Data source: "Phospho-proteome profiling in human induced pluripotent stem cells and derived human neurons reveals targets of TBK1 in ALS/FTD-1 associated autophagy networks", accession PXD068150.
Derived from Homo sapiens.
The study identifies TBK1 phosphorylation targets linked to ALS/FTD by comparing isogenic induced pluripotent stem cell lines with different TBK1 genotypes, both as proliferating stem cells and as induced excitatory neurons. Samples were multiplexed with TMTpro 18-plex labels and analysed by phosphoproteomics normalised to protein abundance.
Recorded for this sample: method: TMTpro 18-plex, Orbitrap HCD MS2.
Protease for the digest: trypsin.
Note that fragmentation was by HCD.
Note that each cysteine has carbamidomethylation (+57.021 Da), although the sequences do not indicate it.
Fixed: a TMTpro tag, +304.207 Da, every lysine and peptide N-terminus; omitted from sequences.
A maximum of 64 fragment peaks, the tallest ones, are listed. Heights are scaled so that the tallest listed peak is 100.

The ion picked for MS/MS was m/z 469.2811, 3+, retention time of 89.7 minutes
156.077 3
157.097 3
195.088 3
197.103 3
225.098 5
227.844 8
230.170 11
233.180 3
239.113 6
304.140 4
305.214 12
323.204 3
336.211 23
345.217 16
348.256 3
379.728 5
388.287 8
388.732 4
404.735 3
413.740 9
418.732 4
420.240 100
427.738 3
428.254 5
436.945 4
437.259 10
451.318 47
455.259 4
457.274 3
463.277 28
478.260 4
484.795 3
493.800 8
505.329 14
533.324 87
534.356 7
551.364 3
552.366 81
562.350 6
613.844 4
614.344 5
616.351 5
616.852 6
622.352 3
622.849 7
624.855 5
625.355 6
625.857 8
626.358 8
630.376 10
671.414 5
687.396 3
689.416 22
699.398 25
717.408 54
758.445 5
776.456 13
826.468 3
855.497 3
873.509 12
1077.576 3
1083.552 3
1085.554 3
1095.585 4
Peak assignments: 451.318 [y1], 552.366 [y2], 345.217 [y3^2], 776.456 [y4], 388.732 [y4^2], 873.509 [y5], 437.259 [y5^2], 493.800 [y6^2], 420.240 [b1], 533.324 [b2], 630.376 [b3], 717.408 [b4], 427.738 [b5^2], 478.260 [b6^2], 534.356 [y2-H2O], 671.414 [y3-H2O], 336.211 [y3-H2O^2], 758.445 [y4-H2O], 379.728 [y4-H2O^2], 855.497 [y5-H2O], 428.254 [y5-H2O^2], 484.795 [y6-H2O^2], 699.398 [b4-H2O], 418.732 [b5-H2O^2], 505.329 [a2], 689.416 [a4], 463.277 [prec-H2O^3], 197.103 [int(SH-CO)], 225.098 [int(SH)], 239.113 [int(HT)], 305.214 [intact tag]
Candidates, best first:
#1 DLPSHTK: 99%
Formula: C50[13C]14H106N12[15N]4O18
Error: -0.5 ppm
Residues whose order the peaks leave open: none